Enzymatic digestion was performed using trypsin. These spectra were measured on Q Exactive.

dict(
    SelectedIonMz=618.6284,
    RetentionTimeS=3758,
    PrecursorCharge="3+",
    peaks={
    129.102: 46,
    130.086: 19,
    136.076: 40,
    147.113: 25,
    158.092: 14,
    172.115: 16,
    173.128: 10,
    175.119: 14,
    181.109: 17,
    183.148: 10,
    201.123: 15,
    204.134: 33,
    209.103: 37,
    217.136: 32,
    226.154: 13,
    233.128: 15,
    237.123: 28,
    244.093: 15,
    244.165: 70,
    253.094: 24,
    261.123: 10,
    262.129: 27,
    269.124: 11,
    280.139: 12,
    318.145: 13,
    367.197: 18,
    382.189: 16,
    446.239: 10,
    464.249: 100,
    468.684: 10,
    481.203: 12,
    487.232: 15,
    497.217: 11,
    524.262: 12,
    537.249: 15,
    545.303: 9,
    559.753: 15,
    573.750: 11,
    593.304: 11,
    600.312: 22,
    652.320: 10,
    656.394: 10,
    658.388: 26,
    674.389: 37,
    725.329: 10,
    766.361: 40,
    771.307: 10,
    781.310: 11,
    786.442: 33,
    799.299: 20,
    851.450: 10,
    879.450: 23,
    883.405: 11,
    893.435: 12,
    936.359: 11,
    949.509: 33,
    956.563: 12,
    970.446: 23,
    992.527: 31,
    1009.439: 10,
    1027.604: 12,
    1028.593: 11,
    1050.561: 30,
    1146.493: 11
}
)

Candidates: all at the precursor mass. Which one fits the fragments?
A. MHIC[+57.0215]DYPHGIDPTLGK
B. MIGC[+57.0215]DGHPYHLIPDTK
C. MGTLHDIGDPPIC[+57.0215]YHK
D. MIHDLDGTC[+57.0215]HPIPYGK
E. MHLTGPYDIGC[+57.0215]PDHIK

D: MIHDLDGTC[+57.0215]HPIPYGK. Matched b and y ions stand at 3 for A, 1 for B, 1 for C, 9 for D and 2 for E.

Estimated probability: 99%
Fragment matches: 129.102 is y1-H2O | 130.086 is y1-NH3 | 136.076 is immonium Y | 147.113 is y1 | 204.134 is y2 | 217.136 is a2 | 318.145 is internal PYG | 367.197 is y3 | 382.189 is b3 | 446.239 is y4-H2O | 464.249 is y4 | 481.203 is internal HDLD | 497.217 is b4 | 537.249 is y14+++ | 674.389 is y6 | 725.329 is b6 | 883.405 is b8
Probably mixed in: NATYQIQLER (2+), giving 175.119 is y1 | 545.303 is y4 | 658.388 is y5 | 786.442 is y6 | 949.509 is y7 | 1050.561 is y8